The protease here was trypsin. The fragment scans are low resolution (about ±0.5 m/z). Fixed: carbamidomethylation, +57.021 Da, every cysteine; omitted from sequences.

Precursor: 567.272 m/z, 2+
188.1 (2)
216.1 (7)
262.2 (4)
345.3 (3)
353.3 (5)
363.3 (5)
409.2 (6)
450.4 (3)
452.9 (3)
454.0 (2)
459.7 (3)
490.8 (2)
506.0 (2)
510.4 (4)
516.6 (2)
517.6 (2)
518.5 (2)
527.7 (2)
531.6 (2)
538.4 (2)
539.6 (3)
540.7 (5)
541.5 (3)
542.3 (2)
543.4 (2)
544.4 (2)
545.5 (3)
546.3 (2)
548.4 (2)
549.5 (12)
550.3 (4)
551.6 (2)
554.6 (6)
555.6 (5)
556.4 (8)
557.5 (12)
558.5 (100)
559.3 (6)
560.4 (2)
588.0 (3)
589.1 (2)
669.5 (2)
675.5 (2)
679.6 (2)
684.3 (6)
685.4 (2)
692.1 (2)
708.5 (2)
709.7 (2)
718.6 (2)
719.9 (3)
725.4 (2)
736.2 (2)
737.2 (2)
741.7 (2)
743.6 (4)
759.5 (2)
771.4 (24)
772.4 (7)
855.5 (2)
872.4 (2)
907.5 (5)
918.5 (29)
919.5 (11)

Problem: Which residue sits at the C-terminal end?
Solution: Arginine (R)

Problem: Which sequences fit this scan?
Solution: NTFSQFFSR
Conf.: almost certain, 99%
Could also be: none

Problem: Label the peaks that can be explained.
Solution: 262.2 = y2; 409.2 = y3; 556.4 = y4; 684.3 = y5; 771.4 = y6; 918.5 = y7; 459.7 = y7(2+); 510.4 = y8(2+); 216.1 = b2; 363.3 = b3; 872.4 = b7; 345.3 = b3-H2O; 855.5 = b7-NH3; 558.5 = prec-H2O(2+); 685.4 = y5+i; 772.4 = y6+i; 919.5 = y7+i

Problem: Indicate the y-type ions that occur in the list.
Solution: y2, y3, y4, y5, y6, y7 and y8.

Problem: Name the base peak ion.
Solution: m/z 558.5 represents prec-H2O(2+), namely the whole peptide after loss of water.